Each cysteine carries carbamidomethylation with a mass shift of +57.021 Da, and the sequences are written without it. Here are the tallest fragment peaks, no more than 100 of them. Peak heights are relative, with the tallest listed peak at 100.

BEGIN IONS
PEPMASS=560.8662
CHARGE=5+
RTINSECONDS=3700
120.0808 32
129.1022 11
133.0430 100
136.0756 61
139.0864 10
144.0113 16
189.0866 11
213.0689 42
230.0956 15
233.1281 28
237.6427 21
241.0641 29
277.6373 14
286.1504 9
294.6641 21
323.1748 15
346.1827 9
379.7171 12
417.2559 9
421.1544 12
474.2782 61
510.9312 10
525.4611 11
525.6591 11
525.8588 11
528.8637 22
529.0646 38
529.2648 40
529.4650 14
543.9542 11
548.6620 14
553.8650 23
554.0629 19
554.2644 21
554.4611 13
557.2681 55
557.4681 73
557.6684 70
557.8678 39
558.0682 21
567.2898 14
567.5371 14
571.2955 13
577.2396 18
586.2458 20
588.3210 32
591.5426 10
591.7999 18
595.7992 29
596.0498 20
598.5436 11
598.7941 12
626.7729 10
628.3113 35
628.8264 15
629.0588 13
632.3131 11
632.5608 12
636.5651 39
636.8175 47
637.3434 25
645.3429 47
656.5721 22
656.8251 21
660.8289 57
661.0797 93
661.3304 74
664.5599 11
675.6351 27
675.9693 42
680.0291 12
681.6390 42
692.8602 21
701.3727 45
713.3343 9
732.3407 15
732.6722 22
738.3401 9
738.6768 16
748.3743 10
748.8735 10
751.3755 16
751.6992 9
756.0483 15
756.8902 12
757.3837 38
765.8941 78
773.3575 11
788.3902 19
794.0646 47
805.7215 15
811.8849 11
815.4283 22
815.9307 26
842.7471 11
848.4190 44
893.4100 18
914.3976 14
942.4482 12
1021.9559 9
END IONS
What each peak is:
133.0430  a1+
765.8941  y13++
557.4681  prec-NH3^5
557.6684  prec-NH3^5 isotope
474.2782  y4+
136.0756  immonium Y
557.2681  prec-H2O^5
794.0646  y20+++
645.3429  y6+
701.3727  y12++
848.4190  y21+++
681.6390  b16+++
529.2648  y22^5 2nd isotope
557.8678  prec-NH3^5 2nd isotope
757.3837  y13-NH3++
529.0646  y22^5 isotope
628.3113  y6-NH3+
588.3210  y5+
815.9307  y14++ isotope
637.3434  y11++
815.4283  y14++
528.8637  y22^5
692.8602  y12-NH3++
237.6427  y4++
294.6641  y5++
558.0682  prec-NH3^5 3rd isotope
586.2458  b9++
577.2396  b9-H2O++
738.6768  b18+++ isotope
230.0956  a2+
323.1748  y6++
628.8264  y11-NH3++
756.0483  y19+++
529.4650  y22^5 3rd isotope
571.2955  y5-NH3+
756.8902  y13-H2O++
421.1544  b3+
379.7171  y7++
543.9542  y14+++
129.1022  y1-H2O+
510.9312  y13+++
626.7729  b10-H2O++
417.2559  y3+
1021.9559  b16++
286.1504  y5-NH3++
738.3401  b18+++
Assignment: CPYNYRDTTVEQMRVELGNGNRK
How sure: fairly high, 90%
Monoisotopic mass: 2799.3181 Da | Share of listed intensity explained: 55% | Cleavages seen: 13 of 22 | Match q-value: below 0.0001 | Measured neutral mass: 2799.295 Da

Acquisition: For digestion, trypsin was used. Acquired on Orbitrap Exploris 480 with HCD.